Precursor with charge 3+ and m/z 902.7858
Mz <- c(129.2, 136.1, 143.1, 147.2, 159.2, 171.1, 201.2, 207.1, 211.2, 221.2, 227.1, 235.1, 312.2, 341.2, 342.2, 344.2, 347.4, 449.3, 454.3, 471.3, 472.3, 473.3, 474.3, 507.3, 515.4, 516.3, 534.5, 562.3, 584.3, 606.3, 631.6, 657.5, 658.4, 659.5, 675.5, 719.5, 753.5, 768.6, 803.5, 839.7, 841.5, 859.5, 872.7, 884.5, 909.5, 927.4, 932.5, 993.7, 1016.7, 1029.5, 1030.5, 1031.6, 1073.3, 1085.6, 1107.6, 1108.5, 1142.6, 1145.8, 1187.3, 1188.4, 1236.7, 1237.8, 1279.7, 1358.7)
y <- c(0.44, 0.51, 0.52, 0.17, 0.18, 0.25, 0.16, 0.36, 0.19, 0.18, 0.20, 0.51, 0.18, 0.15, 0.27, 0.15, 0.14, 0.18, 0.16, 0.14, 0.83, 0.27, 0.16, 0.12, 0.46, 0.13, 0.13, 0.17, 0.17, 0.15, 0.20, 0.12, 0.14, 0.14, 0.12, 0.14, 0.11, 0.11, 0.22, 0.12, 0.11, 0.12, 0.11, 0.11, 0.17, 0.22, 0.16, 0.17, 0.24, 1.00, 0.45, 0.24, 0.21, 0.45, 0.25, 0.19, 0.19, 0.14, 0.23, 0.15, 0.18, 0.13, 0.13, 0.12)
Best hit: YAVDILTWEKESELPEDLEVAEK, probability 0.99
PTMs: none; Calculated monoisotopic mass: 2705.3324 Da; Precursor error: +1.2 ppm; Bond coverage: 12 of 22; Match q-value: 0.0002; Source protein: E3 ubiquitin-protein ligase UBR2 (Ubr2, Q6WKZ8); Location: 201-223; Neutral mass: 2705.336 Da
Fragment annotation: y1+ +K 147.2; y3+ +AE 347.4; y7+ 803.5; y8+ +E 932.5; y9+ +P 1029.5; y9++ 515.4; y10+ +L 1142.6; y12+ +SE 1358.7; y17++ 1016.7; y18++ +L 1073.3; y19+++ +I 753.5; y20++ +D 1187.3; y21++ +V 1236.7; b2+ +YA 235.1; b4+ +VD 449.3; b5+ +I 562.3; b6+ +L 675.5; b14++ 839.7; y1-H2O+ 129.2; a2+ 207.1; imm. Y 136.1; imm. W 159.2; y9+ 13C 1030.5

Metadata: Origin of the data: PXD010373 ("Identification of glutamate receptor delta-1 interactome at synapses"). Material from Mus musculus was analysed. Experimental condition: strain: Swiss; material: brain synaptic membrane fraction; time: postnatal day 15; extract: immunoprecipitation, on-bead tryptic digest. Digested with trypsin. Acquired on Orbitrap Fusion Lumos with HCD. MS2 resolution: low (0.5 m/z tolerance).